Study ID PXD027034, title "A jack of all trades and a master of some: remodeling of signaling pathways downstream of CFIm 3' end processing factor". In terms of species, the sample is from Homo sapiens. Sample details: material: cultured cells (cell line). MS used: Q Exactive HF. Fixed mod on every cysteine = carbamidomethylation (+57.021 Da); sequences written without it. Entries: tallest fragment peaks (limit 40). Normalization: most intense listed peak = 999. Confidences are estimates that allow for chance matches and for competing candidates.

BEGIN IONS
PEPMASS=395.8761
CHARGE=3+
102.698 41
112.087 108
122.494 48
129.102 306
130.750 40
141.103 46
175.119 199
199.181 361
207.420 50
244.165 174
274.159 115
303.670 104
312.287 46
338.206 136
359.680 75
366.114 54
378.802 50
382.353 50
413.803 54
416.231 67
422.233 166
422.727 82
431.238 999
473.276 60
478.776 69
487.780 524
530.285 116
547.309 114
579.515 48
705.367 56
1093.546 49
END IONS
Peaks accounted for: 175.119 is y1 +R, 547.309 is y4-H3PO4, 274.159 is y4-H3PO4++, 338.206 is y5-H3PO4++, 431.238 is y7-H3PO4++, 487.780 is y8-H3PO4++, 199.181 is a2, 112.087 is immonium R-NH3
Best candidate: IIGEKS[Phospho]FRR
Assignment confidence: 99%
PTMs: phosphorylation on S6; Precursor mass error: -0.2 ppm; Neutral mass: 1184.606 Da; Residues the ladder does not order: I1-R8